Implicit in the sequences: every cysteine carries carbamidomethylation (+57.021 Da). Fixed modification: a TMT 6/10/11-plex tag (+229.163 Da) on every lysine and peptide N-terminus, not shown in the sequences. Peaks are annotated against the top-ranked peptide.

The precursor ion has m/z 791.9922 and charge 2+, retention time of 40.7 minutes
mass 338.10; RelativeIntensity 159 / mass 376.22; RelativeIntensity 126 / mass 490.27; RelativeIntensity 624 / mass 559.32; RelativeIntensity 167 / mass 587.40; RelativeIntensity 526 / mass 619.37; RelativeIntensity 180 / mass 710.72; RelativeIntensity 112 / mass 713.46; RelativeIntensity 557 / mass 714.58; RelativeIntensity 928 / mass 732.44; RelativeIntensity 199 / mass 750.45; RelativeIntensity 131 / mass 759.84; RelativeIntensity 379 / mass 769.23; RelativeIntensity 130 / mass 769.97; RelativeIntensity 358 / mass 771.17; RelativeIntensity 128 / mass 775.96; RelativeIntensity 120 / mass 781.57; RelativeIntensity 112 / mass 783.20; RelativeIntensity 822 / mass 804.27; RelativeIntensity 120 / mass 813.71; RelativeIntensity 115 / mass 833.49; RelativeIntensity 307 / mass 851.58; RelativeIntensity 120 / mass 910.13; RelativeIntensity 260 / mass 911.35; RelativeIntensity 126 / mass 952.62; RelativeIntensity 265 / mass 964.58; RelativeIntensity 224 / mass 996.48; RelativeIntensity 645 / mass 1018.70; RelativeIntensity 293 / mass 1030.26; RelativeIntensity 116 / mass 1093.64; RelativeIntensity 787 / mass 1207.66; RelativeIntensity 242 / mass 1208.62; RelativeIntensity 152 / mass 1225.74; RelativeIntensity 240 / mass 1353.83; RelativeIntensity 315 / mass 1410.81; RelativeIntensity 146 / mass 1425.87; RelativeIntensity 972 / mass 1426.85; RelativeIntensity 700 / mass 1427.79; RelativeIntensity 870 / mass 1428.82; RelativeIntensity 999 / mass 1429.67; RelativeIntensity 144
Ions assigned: 376.22 = y_1 | 490.27 = y_2 | 559.32 = a_1 | 587.40 = b_1 | 619.37 = y_3 | 732.44 = y_4 or b_2-H2O | 750.45 = b_2 | 783.20 = parent-H2O^2 | 833.49 = y_5 | 851.58 = b_3 | 964.58 = b_4 | 996.48 = y_6 | 1093.64 = b_5 | 1207.66 = b_6 | 1208.62 = b_6 isotope
Plausible peptides:
  KYTLENK	99%
Modifications: only the fixed ones
Elemental formula: C64[13C]12H126N13[15N]3O19
Theoretical neutral mass: 1581.9699 Da
Precursor mass error: -0.0 ppm
Share of listed intensity explained: 38%
Cleavages seen: 6 of 6

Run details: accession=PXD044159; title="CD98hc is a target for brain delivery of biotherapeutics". The origin of the sample is Homo sapiens. Proteolysis: trypsin. Fragmentation by CID; spectra measured on Orbitrap Fusion. Fragment masses are of low resolution, good to about 0.5 m/z.